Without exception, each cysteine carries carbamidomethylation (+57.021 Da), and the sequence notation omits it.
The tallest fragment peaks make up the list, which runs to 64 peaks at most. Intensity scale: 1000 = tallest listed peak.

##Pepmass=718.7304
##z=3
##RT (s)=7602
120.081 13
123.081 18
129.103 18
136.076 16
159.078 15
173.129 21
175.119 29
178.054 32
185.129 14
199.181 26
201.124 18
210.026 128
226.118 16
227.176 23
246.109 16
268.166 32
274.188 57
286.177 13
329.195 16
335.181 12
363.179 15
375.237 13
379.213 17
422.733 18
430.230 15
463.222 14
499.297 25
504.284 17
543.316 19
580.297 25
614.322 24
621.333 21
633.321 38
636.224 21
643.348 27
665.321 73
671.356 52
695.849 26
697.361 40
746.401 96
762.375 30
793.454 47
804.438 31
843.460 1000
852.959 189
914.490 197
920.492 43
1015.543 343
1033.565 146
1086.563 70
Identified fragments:
- 175.119: y1
- 375.237: y3
- 504.284: y4
- 633.321: y5
- 746.401: y6
- 843.460: y7
- 914.490: y8
- 1015.543: y9
- 1086.563: y10
- 185.129: b2
- 286.177: b3
- 614.322: y12-NH3^2+
- 268.166: b3-H2O
- 793.454: b9-H2O
- 159.078: internal SA
- 173.129: internal TV-CO
- 201.124: internal TV
ID: LATVAGQLGVSAATAPLEELSR - very high, 99%
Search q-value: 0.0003; Source protein: Uncharacterized protein (CHLRE_01g000900v5, A0A2K3E4Q3); Position in protein: 385-406; Taxon: Chlamydomonas reinhardtii; Precursor neutral mass: 2153.169 Da; Residues the ladder does not order: L1-A2, V4-A12, L20-S21

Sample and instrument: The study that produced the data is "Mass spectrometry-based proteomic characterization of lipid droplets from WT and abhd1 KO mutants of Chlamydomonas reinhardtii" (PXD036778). The sample under study is from Chlamydomonas reinhardtii. Conditions of this sample: material: isolated lipid droplets; treatment: nitrogen starvation; genotype: abhd1-1 knockout. The enzyme used for digestion was trypsin. Instrument | Q Exactive HF.